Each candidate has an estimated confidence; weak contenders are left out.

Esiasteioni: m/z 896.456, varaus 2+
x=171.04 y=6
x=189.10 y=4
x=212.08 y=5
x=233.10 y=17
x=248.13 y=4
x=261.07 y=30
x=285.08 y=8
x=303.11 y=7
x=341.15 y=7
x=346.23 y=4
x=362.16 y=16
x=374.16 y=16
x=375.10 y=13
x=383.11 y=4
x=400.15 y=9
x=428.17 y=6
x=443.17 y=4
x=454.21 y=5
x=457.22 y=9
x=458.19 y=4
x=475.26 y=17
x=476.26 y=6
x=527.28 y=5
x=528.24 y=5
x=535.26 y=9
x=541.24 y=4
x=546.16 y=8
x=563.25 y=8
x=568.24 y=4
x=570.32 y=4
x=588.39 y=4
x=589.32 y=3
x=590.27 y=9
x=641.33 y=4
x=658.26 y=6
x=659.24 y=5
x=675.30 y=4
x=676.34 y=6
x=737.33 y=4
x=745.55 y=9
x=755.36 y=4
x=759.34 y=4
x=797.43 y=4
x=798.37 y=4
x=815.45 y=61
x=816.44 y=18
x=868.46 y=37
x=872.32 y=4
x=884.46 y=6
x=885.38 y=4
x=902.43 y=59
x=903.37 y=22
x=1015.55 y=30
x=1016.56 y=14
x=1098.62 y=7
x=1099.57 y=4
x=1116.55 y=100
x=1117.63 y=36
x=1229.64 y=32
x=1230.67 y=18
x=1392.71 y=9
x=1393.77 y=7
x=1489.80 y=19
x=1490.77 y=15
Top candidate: STNPYITLSPQDINTK (99%)
PTMs: none; Elemental formula: C78H126N20O28; Theoretical neutral mass: 1790.9050 Da; Backbone bonds with an ion: 12 of 15; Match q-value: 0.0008; Organism: Homo sapiens; Measured neutral mass: 1790.897 Da; Residues whose order the peaks leave open: S1-T2, P10-Q11, T15-K16
Peaks accounted for:
248.13 y2
362.16 y3
475.26 y4
590.27 y5
815.45 y7
902.43 y8
1015.55 y9
1116.55 y10
1229.64 y11
1392.71 y12
1489.80 y13
745.55 y13²⁺
189.10 b2
303.11 b3
400.15 b4
563.25 b5
676.34 b6
457.22 y4-H2O
797.43 y7-H2O
798.37 y7-NH3
884.46 y8-H2O
1098.62 y10-H2O
171.04 b2-H2O
285.08 b3-H2O
383.11 b4-NH3
546.16 b5-NH3
658.26 b6-H2O
759.34 b7-H2O
535.26 a5
476.26 y4 iso1
816.44 y7 iso1
903.37 y8 iso1
1016.56 y9 iso1
1117.63 y10 iso1
1230.67 y11 iso1
1393.77 y12 iso1
1490.77 y13 iso1

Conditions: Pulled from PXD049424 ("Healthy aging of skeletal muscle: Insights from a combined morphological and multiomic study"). This one is from Homo sapiens. Proteins were subjected to digestion with trypsin. Instrument: Orbitrap Fusion Lumos; fragmentation: HCD. Fragments were measured at unit resolution, so match them within 0.5 m/z.